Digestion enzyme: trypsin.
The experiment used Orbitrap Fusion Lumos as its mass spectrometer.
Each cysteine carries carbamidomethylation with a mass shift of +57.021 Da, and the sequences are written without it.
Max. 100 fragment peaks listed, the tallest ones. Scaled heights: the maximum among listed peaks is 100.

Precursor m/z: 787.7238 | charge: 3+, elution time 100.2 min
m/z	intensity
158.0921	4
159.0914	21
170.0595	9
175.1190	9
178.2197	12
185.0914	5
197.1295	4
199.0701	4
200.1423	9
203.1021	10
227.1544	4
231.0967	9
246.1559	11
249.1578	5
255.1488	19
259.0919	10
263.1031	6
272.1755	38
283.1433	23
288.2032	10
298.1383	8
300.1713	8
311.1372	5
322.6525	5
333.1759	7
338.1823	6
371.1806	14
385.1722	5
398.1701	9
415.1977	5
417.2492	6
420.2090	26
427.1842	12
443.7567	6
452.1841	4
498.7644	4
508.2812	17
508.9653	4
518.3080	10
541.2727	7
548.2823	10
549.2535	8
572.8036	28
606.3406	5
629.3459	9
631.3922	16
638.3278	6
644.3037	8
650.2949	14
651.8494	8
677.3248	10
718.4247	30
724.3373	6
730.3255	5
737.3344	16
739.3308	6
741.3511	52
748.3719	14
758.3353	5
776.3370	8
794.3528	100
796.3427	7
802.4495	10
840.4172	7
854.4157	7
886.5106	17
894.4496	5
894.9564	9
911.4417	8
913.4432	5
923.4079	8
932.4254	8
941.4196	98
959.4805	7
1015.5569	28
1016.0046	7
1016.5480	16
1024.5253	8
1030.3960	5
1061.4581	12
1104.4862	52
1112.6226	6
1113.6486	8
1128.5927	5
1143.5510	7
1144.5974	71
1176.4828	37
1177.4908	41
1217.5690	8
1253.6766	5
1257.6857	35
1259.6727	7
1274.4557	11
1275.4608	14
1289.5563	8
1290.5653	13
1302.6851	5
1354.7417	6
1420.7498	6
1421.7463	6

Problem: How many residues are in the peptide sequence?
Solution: 22 residues in total.

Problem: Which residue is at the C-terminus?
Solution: K (lysine).

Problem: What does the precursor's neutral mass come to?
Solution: 2360.150 Da, found by subtracting 1.00728 from the m/z and multiplying the difference by 3.

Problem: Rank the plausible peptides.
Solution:
1. GPLLHISPAEELYFGSTESGEK 0.99

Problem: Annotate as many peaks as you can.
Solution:
* 794.3528 = y8
* 941.4196 = y9
* 1144.5974 = b11
* 1104.4862 = y10
* 1257.6857 = b12
* 718.4247 = b7
* 572.8036 = b11++
* 1015.5569 = b10
* 420.2090 = y4
* 283.1433 = int YF-CO
* 508.2812 = b10++
* 886.5106 = b9
* 737.3344 = y7
* 631.3922 = b6
* 650.2949 = y6
* 427.1842 = int PAEE
* 203.1021 = int TE-CO
* 259.0919 = int EE
* 518.3080 = b5
* 231.0967 = int TE
* 629.3459 = b12++
* 776.3370 = y8-H2O
* 923.4079 = y9-H2O
* 1217.5690 = y11
* 549.2535 = y5
* 298.1383 = int PAE
* 333.1759 = y3
* 338.1823 = int HIS
* 1421.7463 = b13 isotope
* 443.7567 = b9++
* 1420.7498 = b13
* 385.1722 = int SPAE
* 311.1372 = int YF
* 185.0914 = int SP

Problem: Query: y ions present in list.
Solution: y3, y4, y5, y6, y7, y8, y9, y10 and y11.

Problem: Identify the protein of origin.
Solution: Motile sperm domain-containing protein 2 (MOSPD2, Q8NHP6), residues 325 to 346.

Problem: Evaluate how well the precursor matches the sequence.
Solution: The expected m/z is 787.7251, making the error -1.7 ppm.

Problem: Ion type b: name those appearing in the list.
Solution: b5, b6, b7, b9, b10, b11, b12 and b13.